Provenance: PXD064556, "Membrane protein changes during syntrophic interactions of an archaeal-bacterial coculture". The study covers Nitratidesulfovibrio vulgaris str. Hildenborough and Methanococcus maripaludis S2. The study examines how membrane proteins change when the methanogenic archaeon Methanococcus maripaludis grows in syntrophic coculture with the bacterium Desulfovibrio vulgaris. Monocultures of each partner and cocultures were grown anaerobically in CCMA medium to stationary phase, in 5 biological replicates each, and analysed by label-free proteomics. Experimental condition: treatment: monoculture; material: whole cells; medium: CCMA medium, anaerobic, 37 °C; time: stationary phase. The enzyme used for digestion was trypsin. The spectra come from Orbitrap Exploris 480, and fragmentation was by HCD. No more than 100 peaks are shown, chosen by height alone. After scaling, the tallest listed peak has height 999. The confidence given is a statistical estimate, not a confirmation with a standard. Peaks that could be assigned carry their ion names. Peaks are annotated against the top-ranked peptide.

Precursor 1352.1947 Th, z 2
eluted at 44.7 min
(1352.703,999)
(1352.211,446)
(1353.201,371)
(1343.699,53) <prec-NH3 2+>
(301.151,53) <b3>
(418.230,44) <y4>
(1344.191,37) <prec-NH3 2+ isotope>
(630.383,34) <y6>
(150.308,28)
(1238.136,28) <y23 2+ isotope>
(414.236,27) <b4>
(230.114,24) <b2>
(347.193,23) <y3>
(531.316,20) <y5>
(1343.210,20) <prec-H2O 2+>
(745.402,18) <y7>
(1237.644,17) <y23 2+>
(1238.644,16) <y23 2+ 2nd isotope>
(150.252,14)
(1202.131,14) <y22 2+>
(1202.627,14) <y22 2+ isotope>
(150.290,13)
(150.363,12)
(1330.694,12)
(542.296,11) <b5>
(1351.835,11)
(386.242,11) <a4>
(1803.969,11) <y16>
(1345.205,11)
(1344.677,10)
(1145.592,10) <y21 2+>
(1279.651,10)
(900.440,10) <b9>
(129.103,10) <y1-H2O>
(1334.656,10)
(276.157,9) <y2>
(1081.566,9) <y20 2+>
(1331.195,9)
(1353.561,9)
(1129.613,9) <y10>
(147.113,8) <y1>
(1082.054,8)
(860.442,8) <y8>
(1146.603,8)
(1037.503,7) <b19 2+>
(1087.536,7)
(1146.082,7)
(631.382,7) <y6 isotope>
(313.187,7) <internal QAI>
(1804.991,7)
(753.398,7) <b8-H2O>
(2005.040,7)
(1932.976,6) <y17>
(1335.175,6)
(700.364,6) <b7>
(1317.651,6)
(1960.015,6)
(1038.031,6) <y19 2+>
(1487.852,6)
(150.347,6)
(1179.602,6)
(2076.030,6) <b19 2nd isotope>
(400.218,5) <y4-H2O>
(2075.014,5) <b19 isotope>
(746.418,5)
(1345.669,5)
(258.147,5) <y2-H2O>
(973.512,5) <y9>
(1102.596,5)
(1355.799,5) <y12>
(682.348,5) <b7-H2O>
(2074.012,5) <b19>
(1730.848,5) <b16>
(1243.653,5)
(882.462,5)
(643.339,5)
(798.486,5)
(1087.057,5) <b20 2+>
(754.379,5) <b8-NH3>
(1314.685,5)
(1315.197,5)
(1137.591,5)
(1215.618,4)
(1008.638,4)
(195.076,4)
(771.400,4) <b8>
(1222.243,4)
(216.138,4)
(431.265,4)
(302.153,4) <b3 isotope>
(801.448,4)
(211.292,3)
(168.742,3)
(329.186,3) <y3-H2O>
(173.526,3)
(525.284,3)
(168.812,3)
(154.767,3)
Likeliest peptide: TQAIQSAAESTEMLLRIDDVIAAEK 0.90
Modifications: none
Formula: C114H195N31O42S
Theoretical neutral mass: 2702.3797 Da
Explained intensity: 24%
Backbone bonds with an ion: 19 of 24
Precursor neutral mass: 2702.375 Da